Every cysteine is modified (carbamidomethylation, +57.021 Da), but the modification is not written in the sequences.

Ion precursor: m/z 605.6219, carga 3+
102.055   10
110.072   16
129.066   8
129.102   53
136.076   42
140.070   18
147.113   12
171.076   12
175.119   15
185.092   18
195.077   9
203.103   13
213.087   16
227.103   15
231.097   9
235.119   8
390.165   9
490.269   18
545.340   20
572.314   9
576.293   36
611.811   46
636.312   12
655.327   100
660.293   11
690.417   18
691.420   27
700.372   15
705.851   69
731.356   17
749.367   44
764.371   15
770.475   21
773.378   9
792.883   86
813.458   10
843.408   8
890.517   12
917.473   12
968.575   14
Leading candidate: ETSSTSAGDRYDSLLGR
Probability: 0.99
Modifications: none
Calculated monoisotopic mass: 1813.8442 Da
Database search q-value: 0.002
From protein: Protein phosphatase 1 regulatory subunit 12A (PPP1R12A, O14974)
Protein positions: 891-907
Cleavage: one end was not made by the enzyme
Identified fragments:
mz,ion
655.327,y12²⁺
792.883,y15²⁺
705.851,y13²⁺
611.811,y11²⁺
749.367,y14²⁺
136.076,Imm-Y
576.293,y10²⁺
545.340,y5
490.269,y8²⁺
213.087,b2-H2O
175.119,y1
203.103,a2
102.055,a1
231.097,b2
129.066,internal-AG
843.408,y16²⁺

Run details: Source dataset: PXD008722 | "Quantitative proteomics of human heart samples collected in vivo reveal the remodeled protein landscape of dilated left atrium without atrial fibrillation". Biological source: Homo sapiens. Recorded for this sample: material: right atrium biopsy; clinical group: mitral valve regurgitation; fraction: 1. Proteins were subjected to digestion with trypsin. The mass spectrometer used was Q Exactive, with HCD as the fragmentation method.